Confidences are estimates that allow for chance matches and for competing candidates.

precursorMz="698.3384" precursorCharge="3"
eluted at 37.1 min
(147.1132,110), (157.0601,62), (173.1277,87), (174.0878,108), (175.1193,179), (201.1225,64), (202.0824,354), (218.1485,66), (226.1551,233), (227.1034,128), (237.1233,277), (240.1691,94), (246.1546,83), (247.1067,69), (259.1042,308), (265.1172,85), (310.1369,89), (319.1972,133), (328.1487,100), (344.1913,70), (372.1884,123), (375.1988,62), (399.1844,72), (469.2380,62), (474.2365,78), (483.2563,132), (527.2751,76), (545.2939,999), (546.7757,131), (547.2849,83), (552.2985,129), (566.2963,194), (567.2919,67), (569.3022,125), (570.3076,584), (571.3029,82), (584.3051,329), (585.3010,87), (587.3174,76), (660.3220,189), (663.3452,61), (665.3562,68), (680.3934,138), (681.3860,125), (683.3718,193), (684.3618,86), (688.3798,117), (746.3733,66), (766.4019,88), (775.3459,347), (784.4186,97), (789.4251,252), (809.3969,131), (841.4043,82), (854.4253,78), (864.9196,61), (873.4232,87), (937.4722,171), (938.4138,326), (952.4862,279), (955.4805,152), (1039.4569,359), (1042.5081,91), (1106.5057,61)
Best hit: NSGLPKGEATVTYDDPETAK (99%)
PTMs: none | Chemical formula: C89H141N23O35 | Calculated monoisotopic mass: 2091.9960 Da | Error: -1.3 ppm | Explained intensity: 58% | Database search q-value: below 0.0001 | Source protein: RNA-binding protein cabeza-like (DPMN_001584, A0A9D4RT09) | Location: 303-322 | Measured neutral mass: 2091.993 Da
Peak annotations: y1 (147.1132); y2 (218.1485); y3 (319.1972); y5 (545.2939); y6 (660.3220); y7 (775.3459); y8 (938.4138); y9 (1039.4569); b2 (202.0824); b3 (259.1042); b4 (372.1884); b5 (469.2380); b9 (854.4253); b10 (955.4805); y2-NH3 (201.1225); y5-H2O (527.2751); b10-H2O (937.4722); b12-H2O++ (569.3022); a2 (174.0878); a4 (344.1913); int. PK (226.1551); int. PE (227.1034); int. TY-CO (237.1233); int. TY-H2O (247.1067); int. TY (265.1172); int. PET-H2O (310.1369); int. PET (328.1487); int. PETA (399.1844); int. PKGEA (483.2563); int. PKGEAT (584.3051)

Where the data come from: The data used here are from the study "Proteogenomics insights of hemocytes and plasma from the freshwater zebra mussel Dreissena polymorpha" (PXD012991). Organism: Dreissena polymorpha. Proteins were proteolysed with trypsin. For these measurements the instrument was Q Exactive.